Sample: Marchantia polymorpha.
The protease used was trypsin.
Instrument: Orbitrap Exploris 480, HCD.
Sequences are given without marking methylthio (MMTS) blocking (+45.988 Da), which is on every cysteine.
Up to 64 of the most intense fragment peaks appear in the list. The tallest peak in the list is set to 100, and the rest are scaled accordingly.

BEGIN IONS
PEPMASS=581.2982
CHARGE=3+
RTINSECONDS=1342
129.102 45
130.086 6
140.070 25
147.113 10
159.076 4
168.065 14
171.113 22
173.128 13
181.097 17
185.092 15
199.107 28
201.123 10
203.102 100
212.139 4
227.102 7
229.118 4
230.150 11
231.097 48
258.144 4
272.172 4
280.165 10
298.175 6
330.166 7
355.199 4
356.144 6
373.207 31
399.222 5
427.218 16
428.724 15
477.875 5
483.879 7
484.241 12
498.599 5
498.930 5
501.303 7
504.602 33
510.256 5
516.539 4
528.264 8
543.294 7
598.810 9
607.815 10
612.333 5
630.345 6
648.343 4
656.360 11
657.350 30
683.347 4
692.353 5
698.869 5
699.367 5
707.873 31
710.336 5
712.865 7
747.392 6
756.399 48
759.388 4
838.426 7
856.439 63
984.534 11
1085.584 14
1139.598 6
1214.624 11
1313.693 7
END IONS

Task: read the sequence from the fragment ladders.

The 3+ precursor at m/z 581.2982 corresponds to a neutral mass of 1740.873 Da.

Reading from the C-terminal end, the y series starts at water plus a proton (19.018):
y1 147.113: +128.095 = K
y3 373.207: +226.094 = a gap that fits E + P (order open)
y4 501.303: +128.096 = K
y5 630.345: +129.042 = E
y6 759.388: +129.043 = E
y7 856.439: +97.051 = P
y8 984.534: +128.095 = K
y9 1085.584: +101.050 = T
y10 1214.624: +129.040 = E
y11 1313.693: +99.069 = V
Between the last y ion and the whole peptide (MH+): 428.19 = an unread stretch

b ladder (N-terminus first), start = proton (1.007):
b2 231.097: +230.090 = a gap that fits E + T, or M + V (order open)
b? 528.264: +297.167 = an unread stretch

From b 231.097, y 1313.693 and the neutral mass: 198.10 = a gap that fits P + T (order open)

Partial sequence: [230.090 Da][198.10 Da]VETKPEEK[226.094 Da]K.

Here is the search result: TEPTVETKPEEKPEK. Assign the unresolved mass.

TE weighs 230.090, for the gap of 230.090.
PT weighs 198.100, for the gap of 198.10.
PE weighs 226.095, for the gap of 226.094.
Peptide mass: 1740.878 Da (calculated).

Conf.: very high
Labelled peaks:
* 129.102 = y(1)-H2O
* 130.086 = y(1)-NH3
* 147.113 = y(1)
* 171.113 = internal-PT-CO
* 173.128 = internal-TV-CO
* 181.097 = internal-PT-H2O
* 199.107 = internal-PT
* 201.123 = internal-TV
* 203.102 = a(2)
* 212.139 = internal-TK-H2O
* 227.102 = internal-EP
* 229.118 = internal-VE
* 230.150 = internal-TK
* 231.097 = b(2)
* 258.144 = y(2)-H2O
* 280.165 = internal-PTV-H2O
* 298.175 = internal-PTV
* 330.166 = internal-TVE
* 355.199 = y(3)-H2O
* 356.144 = internal-PEE
* 373.207 = y(3)
* 427.218 = internal-EPTV
* 428.724 = y(7)++
* 484.241 = internal-KPEE
* 501.303 = y(4)
* 504.602 = y(13)+++
* 510.256 = b(5)-H2O
* 528.264 = b(5)
* 543.294 = y(9)++
* 598.810 = y(10)-H2O++
* 607.815 = y(10)++
* 612.333 = y(5)-H2O
* 630.345 = y(5)
* 648.343 = y(11)-H2O++
* 656.360 = internal-PTVETK
* 657.350 = y(11)++
* 698.869 = y(12)-H2O++
* 699.367 = y(12)-NH3++
* 707.873 = y(12)++
* 710.336 = internal-PEEKPE
* 747.392 = y(13)-H2O++
* 756.399 = y(13)++
* 759.388 = y(6)
* 838.426 = y(7)-H2O
* 856.439 = y(7)
* 984.534 = y(8)
* 1085.584 = y(9)
* 1214.624 = y(10)
* 1313.693 = y(11)